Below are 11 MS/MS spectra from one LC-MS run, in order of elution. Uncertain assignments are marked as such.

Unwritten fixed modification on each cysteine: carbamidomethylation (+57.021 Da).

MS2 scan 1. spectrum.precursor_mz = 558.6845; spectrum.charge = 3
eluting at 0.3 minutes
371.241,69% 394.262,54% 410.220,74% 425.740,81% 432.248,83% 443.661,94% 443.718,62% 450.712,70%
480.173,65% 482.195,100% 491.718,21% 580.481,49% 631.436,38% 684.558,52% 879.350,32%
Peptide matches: unidentified

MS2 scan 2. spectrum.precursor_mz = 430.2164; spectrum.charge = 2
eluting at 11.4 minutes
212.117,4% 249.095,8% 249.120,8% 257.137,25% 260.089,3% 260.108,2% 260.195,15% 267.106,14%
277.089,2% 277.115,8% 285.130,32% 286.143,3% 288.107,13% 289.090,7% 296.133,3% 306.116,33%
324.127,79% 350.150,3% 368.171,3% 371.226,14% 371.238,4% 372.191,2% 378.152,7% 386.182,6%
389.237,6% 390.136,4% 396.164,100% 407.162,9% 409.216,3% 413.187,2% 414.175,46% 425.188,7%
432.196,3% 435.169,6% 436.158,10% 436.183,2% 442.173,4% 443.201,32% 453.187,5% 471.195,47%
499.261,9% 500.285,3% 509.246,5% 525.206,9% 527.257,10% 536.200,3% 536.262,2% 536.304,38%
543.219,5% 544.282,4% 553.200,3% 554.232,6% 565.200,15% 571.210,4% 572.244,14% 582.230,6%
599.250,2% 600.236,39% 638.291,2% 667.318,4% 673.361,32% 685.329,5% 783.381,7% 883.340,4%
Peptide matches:
  GEHFELK, 0.60
Fragment ions:
212.117,4%[?] 249.095,8%[?] 249.120,8%[?] 257.137,25%[?] 260.089,3%[?] 260.108,2%[?] 260.195,15%[y2] 267.106,14%[?]
277.089,2%[?] 277.115,8%[?] 285.130,32%[?] 286.143,3%[?] 288.107,13%[?] 289.090,7%[?] 296.133,3%[a3] 306.116,33%[b3-H2O]
324.127,79%[b3] 350.150,3%[?] 368.171,3%[?] 371.226,14%[y3-H2O] 371.238,4%[?] 372.191,2%[?] 378.152,7%[?] 386.182,6%[?]
389.237,6%[y3] 390.136,4%[?] 396.164,100%[int EHF-H2O] 407.162,9%[?] 409.216,3%[?] 413.187,2%[?] 414.175,46%[int EHF] 425.188,7%[?]
432.196,3%[?] 435.169,6%[?] 436.158,10%[?] 436.183,2%[?] 442.173,4%[?] 443.201,32%[a4] 453.187,5%[b4-H2O] 471.195,47%[b4]
499.261,9%[?] 500.285,3%[?] 509.246,5%[?] 525.206,9%[?] 527.257,10%[int HFEL] 536.200,3%[?] 536.262,2%[?] 536.304,38%[y4]
543.219,5%[int EHFE] 544.282,4%[?] 553.200,3%[?] 554.232,6%[?] 565.200,15%[?] 571.210,4%[?] 572.244,14%[a5] 582.230,6%[b5-H2O]
599.250,2%[?] 600.236,39%[b5] 638.291,2%[?] 667.318,4%[?] 673.361,32%[y5] 685.329,5%[?] 783.381,7%[?] 883.340,4%[?]

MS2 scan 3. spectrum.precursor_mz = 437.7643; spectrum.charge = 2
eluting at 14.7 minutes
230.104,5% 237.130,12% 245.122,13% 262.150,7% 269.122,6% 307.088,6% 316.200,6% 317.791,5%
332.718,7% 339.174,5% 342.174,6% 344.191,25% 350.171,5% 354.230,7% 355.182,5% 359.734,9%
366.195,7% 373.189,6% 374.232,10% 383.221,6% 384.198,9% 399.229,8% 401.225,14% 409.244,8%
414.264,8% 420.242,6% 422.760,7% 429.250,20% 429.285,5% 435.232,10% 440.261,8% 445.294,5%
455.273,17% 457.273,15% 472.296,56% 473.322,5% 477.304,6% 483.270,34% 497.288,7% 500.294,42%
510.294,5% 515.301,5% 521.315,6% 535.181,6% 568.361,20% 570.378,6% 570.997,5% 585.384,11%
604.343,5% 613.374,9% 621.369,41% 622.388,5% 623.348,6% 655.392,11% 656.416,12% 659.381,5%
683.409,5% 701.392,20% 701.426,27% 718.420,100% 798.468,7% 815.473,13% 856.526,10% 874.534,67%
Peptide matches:
  RPFVISR, 0.80
Fragment ions:
230.104,5%[?] 237.130,12%[b2-NH3] 245.122,13%[y2-NH3] 262.150,7%[y2] 269.122,6%[?] 307.088,6%[?] 316.200,6%[?] 317.791,5%[?]
332.718,7%[?] 339.174,5%[?] 342.174,6%[?] 344.191,25%[int PFV] 350.171,5%[?] 354.230,7%[?] 355.182,5%[?] 359.734,9%[?]
366.195,7%[?] 373.189,6%[?] 374.232,10%[?] 383.221,6%[b3-H2O] 384.198,9%[b3-NH3] 399.229,8%[?] 401.225,14%[b3] 409.244,8%[?]
414.264,8%[?] 420.242,6%[?] 422.760,7%[?] 429.250,20%[precursor-NH3 2+] 429.285,5%[?] 435.232,10%[?] 440.261,8%[?] 445.294,5%[?]
455.273,17%[?] 457.273,15%[y4-NH3] 472.296,56%[a4] 473.322,5%[?] 477.304,6%[?] 483.270,34%[b4-NH3] 497.288,7%[?] 500.294,42%[b4]
510.294,5%[?] 515.301,5%[?] 521.315,6%[?] 535.181,6%[?] 568.361,20%[?] 570.378,6%[?] 570.997,5%[?] 585.384,11%[a5]
604.343,5%[y5-NH3] 613.374,9%[b5] 621.369,41%[y5] 622.388,5%[?] 623.348,6%[?] 655.392,11%[?] 656.416,12%[?] 659.381,5%[?]
683.409,5%[?] 701.392,20%[y6-NH3] 701.426,27%[?] 718.420,100%[y6] 798.468,7%[?] 815.473,13%[?] 856.526,10%[?] 874.534,67%[?]

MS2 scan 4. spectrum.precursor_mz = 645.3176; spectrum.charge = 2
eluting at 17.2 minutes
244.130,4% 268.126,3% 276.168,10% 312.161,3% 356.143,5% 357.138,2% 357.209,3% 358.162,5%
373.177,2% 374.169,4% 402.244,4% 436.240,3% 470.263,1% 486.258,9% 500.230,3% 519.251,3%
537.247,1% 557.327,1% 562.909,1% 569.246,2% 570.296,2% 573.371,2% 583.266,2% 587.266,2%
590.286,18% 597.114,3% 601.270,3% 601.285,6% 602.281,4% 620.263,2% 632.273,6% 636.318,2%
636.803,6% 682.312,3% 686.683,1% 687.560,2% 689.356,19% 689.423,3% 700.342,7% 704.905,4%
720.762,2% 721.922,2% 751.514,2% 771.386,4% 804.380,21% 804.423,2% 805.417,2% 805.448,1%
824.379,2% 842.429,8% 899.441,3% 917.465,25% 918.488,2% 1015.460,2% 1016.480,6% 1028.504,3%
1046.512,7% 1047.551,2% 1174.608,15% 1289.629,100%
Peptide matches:
  DKEIDYHELK, 0.75
Fragment ions:
244.130,4%[b2] 268.126,3%[?] 276.168,10%[?] 312.161,3%[?] 356.143,5%[b3-NH3] 357.138,2%[?] 357.209,3%[?] 358.162,5%[int EID]
373.177,2%[b3] 374.169,4%[b6-NH3 2+] 402.244,4%[?] 436.240,3%[?] 470.263,1%[?] 486.258,9%[b4] 500.230,3%[?] 519.251,3%[?]
537.247,1%[?] 557.327,1%[?] 562.909,1%[?] 569.246,2%[?] 570.296,2%[?] 573.371,2%[?] 583.266,2%[b5-H2O] 587.266,2%[?]
590.286,18%[?] 597.114,3%[?] 601.270,3%[?] 601.285,6%[b5] 602.281,4%[?] 620.263,2%[?] 632.273,6%[?] 636.318,2%[precursor-H2O 2+]
636.803,6%[precursor-NH3 2+] 682.312,3%[?] 686.683,1%[?] 687.560,2%[?] 689.356,19%[y5] 689.423,3%[?] 700.342,7%[?] 704.905,4%[?]
720.762,2%[?] 721.922,2%[?] 751.514,2%[?] 771.386,4%[?] 804.380,21%[y6] 804.423,2%[?] 805.417,2%[?] 805.448,1%[?]
824.379,2%[?] 842.429,8%[?] 899.441,3%[?] 917.465,25%[y7] 918.488,2%[?] 1015.460,2%[?] 1016.480,6%[?] 1028.504,3%[y8-H2O]
1046.512,7%[y8] 1047.551,2%[?] 1174.608,15%[y9] 1289.629,100%[precursor]

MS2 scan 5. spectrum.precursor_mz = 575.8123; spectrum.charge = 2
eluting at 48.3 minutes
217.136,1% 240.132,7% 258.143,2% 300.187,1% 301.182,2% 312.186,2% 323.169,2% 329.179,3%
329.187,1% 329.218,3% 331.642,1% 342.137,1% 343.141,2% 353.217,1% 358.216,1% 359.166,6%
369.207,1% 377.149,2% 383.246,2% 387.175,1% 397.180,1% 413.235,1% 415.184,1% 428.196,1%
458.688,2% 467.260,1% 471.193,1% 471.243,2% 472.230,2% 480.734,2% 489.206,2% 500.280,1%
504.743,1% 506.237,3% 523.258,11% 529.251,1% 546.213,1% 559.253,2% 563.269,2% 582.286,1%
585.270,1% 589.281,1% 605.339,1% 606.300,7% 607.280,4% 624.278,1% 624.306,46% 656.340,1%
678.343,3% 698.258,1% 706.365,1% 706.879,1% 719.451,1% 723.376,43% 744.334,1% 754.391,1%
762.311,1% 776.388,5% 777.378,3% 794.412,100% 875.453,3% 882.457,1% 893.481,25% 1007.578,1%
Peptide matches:
  GSLVAVTFNSR, 0.95
Fragment ions:
217.136,1%[?] 240.132,7%[b3-H2O] 258.143,2%[b3] 300.187,1%[?] 301.182,2%[?] 312.186,2%[?] 323.169,2%[?] 329.179,3%[?]
329.187,1%[?] 329.218,3%[?] 331.642,1%[?] 342.137,1%[?] 343.141,2%[?] 353.217,1%[?] 358.216,1%[?] 359.166,6%[y3-NH3]
369.207,1%[?] 377.149,2%[?] 383.246,2%[?] 387.175,1%[?] 397.180,1%[?] 413.235,1%[?] 415.184,1%[?] 428.196,1%[?]
458.688,2%[?] 467.260,1%[?] 471.193,1%[?] 471.243,2%[?] 472.230,2%[?] 480.734,2%[?] 489.206,2%[?] 500.280,1%[?]
504.743,1%[?] 506.237,3%[y4-NH3] 523.258,11%[y4] 529.251,1%[?] 546.213,1%[?] 559.253,2%[?] 563.269,2%[?] 582.286,1%[?]
585.270,1%[?] 589.281,1%[?] 605.339,1%[?] 606.300,7%[y5-H2O] 607.280,4%[y5-NH3] 624.278,1%[?] 624.306,46%[y5] 656.340,1%[?]
678.343,3%[?] 698.258,1%[?] 706.365,1%[?] 706.879,1%[?] 719.451,1%[?] 723.376,43%[y6] 744.334,1%[?] 754.391,1%[?]
762.311,1%[?] 776.388,5%[?] 777.378,3%[y7-NH3] 794.412,100%[y7] 875.453,3%[?] 882.457,1%[?] 893.481,25%[y8] 1007.578,1%[?]

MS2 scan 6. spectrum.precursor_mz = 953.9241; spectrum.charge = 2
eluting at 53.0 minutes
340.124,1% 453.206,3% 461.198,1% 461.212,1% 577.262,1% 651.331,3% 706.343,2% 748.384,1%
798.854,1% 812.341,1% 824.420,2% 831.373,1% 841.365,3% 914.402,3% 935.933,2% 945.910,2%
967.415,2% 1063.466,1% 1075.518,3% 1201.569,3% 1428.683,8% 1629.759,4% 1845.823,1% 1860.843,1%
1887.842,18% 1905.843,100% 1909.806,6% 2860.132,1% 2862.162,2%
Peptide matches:
  SHDLNGDEVVSWEEYK, 0.90
Fragment ions:
340.124,1%[b3] 453.206,3%[b4] 461.198,1%[?] 461.212,1%[?] 577.262,1%[b11 2+] 651.331,3%[?] 706.343,2%[?] 748.384,1%[?]
798.854,1%[?] 812.341,1%[?] 824.420,2%[?] 831.373,1%[?] 841.365,3%[y6] 914.402,3%[?] 935.933,2%[?] 945.910,2%[?]
967.415,2%[b9] 1063.466,1%[?] 1075.518,3%[?] 1201.569,3%[?] 1428.683,8%[?] 1629.759,4%[?] 1845.823,1%[?] 1860.843,1%[?]
1887.842,18%[?] 1905.843,100%[?] 1909.806,6%[?] 2860.132,1%[?] 2862.162,2%[?]

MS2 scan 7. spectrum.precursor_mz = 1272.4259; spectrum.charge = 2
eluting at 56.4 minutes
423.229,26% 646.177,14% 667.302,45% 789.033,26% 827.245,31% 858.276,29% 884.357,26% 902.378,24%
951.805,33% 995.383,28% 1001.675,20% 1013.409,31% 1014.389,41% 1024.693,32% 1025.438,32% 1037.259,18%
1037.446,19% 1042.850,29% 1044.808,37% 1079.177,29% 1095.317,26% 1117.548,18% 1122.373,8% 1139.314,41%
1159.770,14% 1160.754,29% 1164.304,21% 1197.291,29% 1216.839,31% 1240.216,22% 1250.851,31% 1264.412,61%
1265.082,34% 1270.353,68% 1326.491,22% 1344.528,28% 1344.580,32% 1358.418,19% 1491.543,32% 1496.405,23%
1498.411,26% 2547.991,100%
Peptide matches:
  CNGESDCDDFSDEEGCEDFTR, 0.90
Fragment ions:
423.229,26%[y3] 646.177,14%[b6-NH3] 667.302,45%[y5] 789.033,26%[?] 827.245,31%[?] 858.276,29%[?] 884.357,26%[y7] 902.378,24%[?]
951.805,33%[?] 995.383,28%[y8-H2O] 1001.675,20%[?] 1013.409,31%[y8] 1014.389,41%[?] 1024.693,32%[?] 1025.438,32%[?] 1037.259,18%[?]
1037.446,19%[?] 1042.850,29%[?] 1044.808,37%[?] 1079.177,29%[?] 1095.317,26%[?] 1117.548,18%[?] 1122.373,8%[?] 1139.314,41%[?]
1159.770,14%[?] 1160.754,29%[?] 1164.304,21%[?] 1197.291,29%[?] 1216.839,31%[?] 1240.216,22%[?] 1250.851,31%[?] 1264.412,61%[?]
1265.082,34%[?] 1270.353,68%[b11-NH3] 1326.491,22%[y11-H2O] 1344.528,28%[?] 1344.580,32%[?] 1358.418,19%[?] 1491.543,32%[y12] 1496.405,23%[?]
1498.411,26%[?] 2547.991,100%[?]

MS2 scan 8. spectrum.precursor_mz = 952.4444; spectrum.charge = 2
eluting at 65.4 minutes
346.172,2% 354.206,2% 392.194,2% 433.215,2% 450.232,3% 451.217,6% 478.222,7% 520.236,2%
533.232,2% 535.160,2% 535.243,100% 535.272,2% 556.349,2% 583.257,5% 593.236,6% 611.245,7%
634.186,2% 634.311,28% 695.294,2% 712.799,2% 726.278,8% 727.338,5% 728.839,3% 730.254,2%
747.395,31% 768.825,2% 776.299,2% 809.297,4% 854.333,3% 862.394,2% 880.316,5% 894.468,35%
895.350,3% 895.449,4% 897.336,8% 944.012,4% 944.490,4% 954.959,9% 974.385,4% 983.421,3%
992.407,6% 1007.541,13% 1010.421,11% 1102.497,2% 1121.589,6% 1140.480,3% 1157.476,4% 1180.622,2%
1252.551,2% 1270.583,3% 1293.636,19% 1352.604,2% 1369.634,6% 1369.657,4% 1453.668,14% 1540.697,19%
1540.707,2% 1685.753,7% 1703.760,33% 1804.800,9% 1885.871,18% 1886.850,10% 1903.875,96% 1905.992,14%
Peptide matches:
  VTYSCNGNLFLVGSSER picked at isotope +1, 0.90
Fragment ions:
346.172,2%[b3-H2O] 354.206,2%[?] 392.194,2%[?] 433.215,2%[?] 450.232,3%[?] 451.217,6%[b4] 478.222,7%[y4] 520.236,2%[?]
533.232,2%[?] 535.160,2%[?] 535.243,100%[y5] 535.272,2%[?] 556.349,2%[?] 583.257,5%[?] 593.236,6%[b5-H2O] 611.245,7%[b5]
634.186,2%[?] 634.311,28%[y6] 695.294,2%[?] 712.799,2%[?] 726.278,8%[?] 727.338,5%[?] 728.839,3%[?] 730.254,2%[?]
747.395,31%[y7] 768.825,2%[?] 776.299,2%[?] 809.297,4%[?] 854.333,3%[?] 862.394,2%[?] 880.316,5%[?] 894.468,35%[y8]
895.350,3%[?] 895.449,4%[?] 897.336,8%[?] 944.012,4%[?] 944.490,4%[?] 954.959,9%[?] 974.385,4%[?] 983.421,3%[?]
992.407,6%[b9-NH3] 1007.541,13%[y9] 1010.421,11%[?] 1102.497,2%[?] 1121.589,6%[y10] 1140.480,3%[?] 1157.476,4%[?] 1180.622,2%[?]
1252.551,2%[b11-NH3] 1270.583,3%[?] 1293.636,19%[?] 1352.604,2%[?] 1369.634,6%[?] 1369.657,4%[?] 1453.668,14%[?] 1540.697,19%[?]
1540.707,2%[?] 1685.753,7%[y15-NH3] 1703.760,33%[?] 1804.800,9%[?] 1885.871,18%[?] 1886.850,10%[?] 1903.875,96%[?] 1905.992,14%[?]

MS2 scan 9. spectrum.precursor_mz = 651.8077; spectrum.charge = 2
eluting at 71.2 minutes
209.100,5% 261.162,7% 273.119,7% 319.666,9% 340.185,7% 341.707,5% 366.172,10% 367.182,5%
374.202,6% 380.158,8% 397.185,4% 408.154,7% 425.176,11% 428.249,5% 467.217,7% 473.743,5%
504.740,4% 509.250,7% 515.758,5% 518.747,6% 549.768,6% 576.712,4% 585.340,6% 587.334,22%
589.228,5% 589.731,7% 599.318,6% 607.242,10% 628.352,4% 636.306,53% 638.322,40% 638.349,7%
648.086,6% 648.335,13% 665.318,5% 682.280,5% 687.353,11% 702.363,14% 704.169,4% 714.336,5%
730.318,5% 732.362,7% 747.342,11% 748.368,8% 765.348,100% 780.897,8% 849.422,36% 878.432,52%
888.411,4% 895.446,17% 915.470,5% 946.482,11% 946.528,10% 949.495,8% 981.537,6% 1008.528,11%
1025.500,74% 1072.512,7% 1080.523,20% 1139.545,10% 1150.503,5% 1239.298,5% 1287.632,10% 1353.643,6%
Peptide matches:
  YNFLEQAFDR, 0.95
Fragment ions:
209.100,5%[?] 261.162,7%[?] 273.119,7%[y2-NH3] 319.666,9%[?] 340.185,7%[?] 341.707,5%[?] 366.172,10%[?] 367.182,5%[?]
374.202,6%[?] 380.158,8%[?] 397.185,4%[a3] 408.154,7%[b3-NH3] 425.176,11%[b3] 428.249,5%[?] 467.217,7%[?] 473.743,5%[?]
504.740,4%[y8-NH3 2+] 509.250,7%[?] 515.758,5%[?] 518.747,6%[?] 549.768,6%[?] 576.712,4%[?] 585.340,6%[?] 587.334,22%[?]
589.228,5%[?] 589.731,7%[?] 599.318,6%[?] 607.242,10%[?] 628.352,4%[?] 636.306,53%[y5] 638.322,40%[?] 638.349,7%[?]
648.086,6%[?] 648.335,13%[?] 665.318,5%[?] 682.280,5%[?] 687.353,11%[?] 702.363,14%[?] 704.169,4%[?] 714.336,5%[?]
730.318,5%[?] 732.362,7%[?] 747.342,11%[y6-H2O] 748.368,8%[?] 765.348,100%[y6] 780.897,8%[?] 849.422,36%[?] 878.432,52%[y7]
888.411,4%[?] 895.446,17%[?] 915.470,5%[?] 946.482,11%[?] 946.528,10%[?] 949.495,8%[?] 981.537,6%[?] 1008.528,11%[?]
1025.500,74%[y8] 1072.512,7%[?] 1080.523,20%[?] 1139.545,10%[y9] 1150.503,5%[?] 1239.298,5%[?] 1287.632,10%[?] 1353.643,6%[?]

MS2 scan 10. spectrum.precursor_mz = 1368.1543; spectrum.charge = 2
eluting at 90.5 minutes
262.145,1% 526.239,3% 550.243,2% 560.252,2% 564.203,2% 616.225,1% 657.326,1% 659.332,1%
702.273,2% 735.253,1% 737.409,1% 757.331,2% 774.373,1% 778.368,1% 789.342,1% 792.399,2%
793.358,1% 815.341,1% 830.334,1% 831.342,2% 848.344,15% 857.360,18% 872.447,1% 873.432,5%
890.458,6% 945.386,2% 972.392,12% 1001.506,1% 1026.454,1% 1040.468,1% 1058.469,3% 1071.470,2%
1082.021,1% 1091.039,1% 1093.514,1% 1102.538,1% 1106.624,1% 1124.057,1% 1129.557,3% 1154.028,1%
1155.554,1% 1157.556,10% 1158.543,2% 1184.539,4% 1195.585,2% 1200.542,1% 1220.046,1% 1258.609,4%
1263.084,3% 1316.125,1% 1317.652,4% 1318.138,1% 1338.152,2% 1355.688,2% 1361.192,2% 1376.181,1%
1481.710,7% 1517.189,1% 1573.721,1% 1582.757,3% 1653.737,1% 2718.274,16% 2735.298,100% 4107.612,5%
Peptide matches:
  EETSAVAQLHRNGQGQGGQREEEPK, 0.60
  TNIGLM(+15.99)IMYKDESVDVRYVDDSR, 0.05
Another sequence also explains some of the peaks.
Fragment ions for the first candidate:
262.145,1%[?] 526.239,3%[?] 550.243,2%[?] 560.252,2%[?] 564.203,2%[?] 616.225,1%[?] 657.326,1%[?] 659.332,1%[?]
702.273,2%[?] 735.253,1%[?] 737.409,1%[?] 757.331,2%[?] 774.373,1%[?] 778.368,1%[?] 789.342,1%[?] 792.399,2%[?]
793.358,1%[?] 815.341,1%[?] 830.334,1%[?] 831.342,2%[?] 848.344,15%[?] 857.360,18%[?] 872.447,1%[?] 873.432,5%[b17-H2O 2+]
890.458,6%[?] 945.386,2%[?] 972.392,12%[?] 1001.506,1%[?] 1026.454,1%[?] 1040.468,1%[?] 1058.469,3%[?] 1071.470,2%[?]
1082.021,1%[?] 1091.039,1%[?] 1093.514,1%[?] 1102.538,1%[?] 1106.624,1%[?] 1124.057,1%[?] 1129.557,3%[?] 1154.028,1%[?]
1155.554,1%[?] 1157.556,10%[y10] 1158.543,2%[?] 1184.539,4%[?] 1195.585,2%[?] 1200.542,1%[?] 1220.046,1%[?] 1258.609,4%[?]
1263.084,3%[?] 1316.125,1%[?] 1317.652,4%[?] 1318.138,1%[?] 1338.152,2%[?] 1355.688,2%[?] 1361.192,2%[?] 1376.181,1%[?]
1481.710,7%[?] 1517.189,1%[?] 1573.721,1%[?] 1582.757,3%[?] 1653.737,1%[?] 2718.274,16%[?] 2735.298,100%[precursor] 4107.612,5%[?]

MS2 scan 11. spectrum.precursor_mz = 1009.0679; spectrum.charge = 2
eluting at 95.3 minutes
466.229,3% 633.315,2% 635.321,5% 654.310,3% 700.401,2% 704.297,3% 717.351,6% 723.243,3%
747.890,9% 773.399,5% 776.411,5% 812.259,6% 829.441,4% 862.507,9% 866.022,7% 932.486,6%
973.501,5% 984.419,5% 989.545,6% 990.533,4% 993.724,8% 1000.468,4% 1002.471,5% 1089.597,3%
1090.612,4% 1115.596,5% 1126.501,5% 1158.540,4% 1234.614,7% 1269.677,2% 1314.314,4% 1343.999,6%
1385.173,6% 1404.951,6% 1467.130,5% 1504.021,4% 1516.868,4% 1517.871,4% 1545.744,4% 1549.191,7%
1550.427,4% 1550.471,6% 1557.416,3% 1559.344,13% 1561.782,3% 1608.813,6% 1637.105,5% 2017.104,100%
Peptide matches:
  VPLVQYEVVQNFVVEVR, 0.80
Fragment ions:
466.229,3%[?] 633.315,2%[?] 635.321,5%[?] 654.310,3%[?] 700.401,2%[b6] 704.297,3%[?] 717.351,6%[?] 723.243,3%[?]
747.890,9%[?] 773.399,5%[?] 776.411,5%[?] 812.259,6%[?] 829.441,4%[b7] 862.507,9%[?] 866.022,7%[?] 932.486,6%[?]
973.501,5%[y8-NH3] 984.419,5%[?] 989.545,6%[?] 990.533,4%[y8] 993.724,8%[?] 1000.468,4%[?] 1002.471,5%[?] 1089.597,3%[y9]
1090.612,4%[?] 1115.596,5%[?] 1126.501,5%[?] 1158.540,4%[?] 1234.614,7%[?] 1269.677,2%[b11] 1314.314,4%[?] 1343.999,6%[?]
1385.173,6%[?] 1404.951,6%[?] 1467.130,5%[?] 1504.021,4%[?] 1516.868,4%[?] 1517.871,4%[?] 1545.744,4%[?] 1549.191,7%[?]
1550.427,4%[?] 1550.471,6%[?] 1557.416,3%[?] 1559.344,13%[?] 1561.782,3%[?] 1608.813,6%[y13] 1637.105,5%[?] 2017.104,100%[precursor]

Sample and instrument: The proteins underwent trypsin digestion. Acquisition instrument: timsTOF Pro.